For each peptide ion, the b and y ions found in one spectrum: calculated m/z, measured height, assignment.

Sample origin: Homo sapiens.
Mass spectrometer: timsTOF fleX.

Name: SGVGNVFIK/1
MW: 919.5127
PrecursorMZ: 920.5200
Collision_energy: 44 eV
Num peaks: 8
407.265 68 y3
415.194 91 b5
506.334 79 y4
514.262 93 b6
661.330 82 b7
677.398 12 y6
774.414 100 b8
776.466 75 y7

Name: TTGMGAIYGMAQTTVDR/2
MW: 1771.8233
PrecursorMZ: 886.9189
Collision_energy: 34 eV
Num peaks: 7
490.262 82 y4
632.307 100 b7
790.405 90 y7
795.371 18 b8
978.467 51 y9
1182.528 87 b12
1254.615 49 y11

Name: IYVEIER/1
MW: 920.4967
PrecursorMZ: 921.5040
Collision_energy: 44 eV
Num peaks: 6
376.223 72 b3
417.246 59 y3
505.266 46 b4
618.350 46 b5
747.392 100 b6
808.420 21 y6

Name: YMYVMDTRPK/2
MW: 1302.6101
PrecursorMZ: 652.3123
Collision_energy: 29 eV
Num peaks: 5
458.174 100 b3
747.382 67 y6
803.310 65 b6
1009.514 83 y8
1140.554 11 y9

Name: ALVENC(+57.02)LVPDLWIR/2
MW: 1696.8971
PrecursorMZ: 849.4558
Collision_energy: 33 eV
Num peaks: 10
413.239 56 b4
527.282 9 b5
687.313 49 b6
702.393 74 y5
799.446 100 y6
800.397 74 b7
898.515 9 y7
899.466 56 b8
1011.599 9 y8
1171.629 11 y9

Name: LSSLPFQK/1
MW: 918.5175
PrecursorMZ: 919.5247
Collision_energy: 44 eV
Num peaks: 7
275.171 81 y2
519.293 100 y4
632.377 11 y5
645.361 53 b6
719.409 33 y6
773.419 56 b7
806.441 47 y7

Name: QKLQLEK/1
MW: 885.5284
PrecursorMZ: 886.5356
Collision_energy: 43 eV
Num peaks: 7
370.245 55 b3
498.303 100 b4
517.298 75 y4
611.388 44 b5
630.382 71 y5
740.430 79 b6
758.477 46 y6

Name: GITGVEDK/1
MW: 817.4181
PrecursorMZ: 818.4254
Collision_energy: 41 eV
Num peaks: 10
272.160 65 b3
329.182 53 b4
391.182 69 y3
428.250 56 b5
490.251 31 y4
547.272 44 y5
557.293 52 b6
648.320 100 y6
672.320 91 b7
761.404 65 y7